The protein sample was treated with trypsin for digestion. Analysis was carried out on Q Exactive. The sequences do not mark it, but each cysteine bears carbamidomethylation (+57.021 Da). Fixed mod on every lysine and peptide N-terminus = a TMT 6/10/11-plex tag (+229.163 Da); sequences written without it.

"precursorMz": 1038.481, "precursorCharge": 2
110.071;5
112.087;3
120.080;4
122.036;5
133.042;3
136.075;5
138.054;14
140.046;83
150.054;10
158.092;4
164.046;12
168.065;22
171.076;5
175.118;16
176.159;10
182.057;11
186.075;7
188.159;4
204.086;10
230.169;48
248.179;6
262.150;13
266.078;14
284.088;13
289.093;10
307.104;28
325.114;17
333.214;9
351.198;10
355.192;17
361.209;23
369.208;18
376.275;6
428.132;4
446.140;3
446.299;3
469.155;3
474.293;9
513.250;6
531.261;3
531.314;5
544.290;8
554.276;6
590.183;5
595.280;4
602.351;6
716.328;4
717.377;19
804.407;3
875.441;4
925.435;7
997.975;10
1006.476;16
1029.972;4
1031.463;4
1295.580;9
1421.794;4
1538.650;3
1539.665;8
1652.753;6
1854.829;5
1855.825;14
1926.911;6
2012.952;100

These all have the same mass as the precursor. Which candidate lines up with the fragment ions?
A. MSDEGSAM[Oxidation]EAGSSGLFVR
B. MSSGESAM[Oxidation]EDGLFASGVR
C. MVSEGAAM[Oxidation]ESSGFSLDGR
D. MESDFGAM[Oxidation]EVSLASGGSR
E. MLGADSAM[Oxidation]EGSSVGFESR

Option E, MLGADSAM[Oxidation]EGSSVGFESR.

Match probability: 99%
Labelled peaks:
  230.169 whole tag
  361.209 b1
  717.377 b5
  175.118 y1
  1006.476 parent-CH4SO^2+
  262.150 y2
  1295.580 b11
  474.293 b2
  333.214 a1
  925.435 y9
  602.351 b4
  531.314 b3
  1029.972 parent-NH3^2+
  875.441 b7
  120.080 Imm-F
  595.280 y5
  158.092 y1-NH3
  112.087 Imm-R-NH3
  804.407 b6
  446.299 a2